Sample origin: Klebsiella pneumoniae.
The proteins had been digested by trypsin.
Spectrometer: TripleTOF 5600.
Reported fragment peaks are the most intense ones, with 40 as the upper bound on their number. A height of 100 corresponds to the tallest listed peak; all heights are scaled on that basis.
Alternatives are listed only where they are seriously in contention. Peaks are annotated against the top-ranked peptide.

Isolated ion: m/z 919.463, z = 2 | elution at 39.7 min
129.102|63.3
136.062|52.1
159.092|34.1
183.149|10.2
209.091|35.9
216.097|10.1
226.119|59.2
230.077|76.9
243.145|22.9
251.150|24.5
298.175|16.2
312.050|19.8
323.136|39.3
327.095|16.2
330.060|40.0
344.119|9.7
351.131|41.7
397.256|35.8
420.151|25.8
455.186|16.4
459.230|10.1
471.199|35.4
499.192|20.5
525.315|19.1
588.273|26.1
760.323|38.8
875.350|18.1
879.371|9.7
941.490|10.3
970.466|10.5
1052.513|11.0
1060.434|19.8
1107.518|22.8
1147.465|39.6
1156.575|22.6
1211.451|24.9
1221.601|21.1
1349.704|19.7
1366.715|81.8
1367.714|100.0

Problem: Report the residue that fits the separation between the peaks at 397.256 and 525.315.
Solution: The distance between the peaks is 128.059, which fits the residue mass of glutamine (Q), 128.059.

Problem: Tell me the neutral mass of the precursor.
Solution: The calculation (m/z − 1.00728) × 2 returns 1836.911 Da.

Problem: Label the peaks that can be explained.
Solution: y3 +HLK = 397.256 | y4 +Q = 525.315 | y7 +ETW = 941.490 | y9 +SQ = 1156.575 | y11 +PL = 1366.715 | b2 +ND = 230.077 | b3 +N = 344.119 | y1-H2O = 129.102 | y8-NH3 = 1052.513 | b3-NH3 = 327.095 | b4-NH3 = 455.186 | internal PLS = 298.175 | W immonium = 159.092 | y11 iso1 = 1367.714

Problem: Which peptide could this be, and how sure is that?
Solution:
1. NDNKPLSQETWQHLK: 0.99

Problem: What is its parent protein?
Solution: Phosphoenolpyruvate carboxykinase (ATP) (pckA_1, A0A2X3D0W8), residues 92 to 106 (other genes whose proteins hold it: 2).

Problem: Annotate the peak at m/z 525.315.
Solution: For m/z 525.315, the assignment is y4: the last 4 residues (QHLK), charge 1+.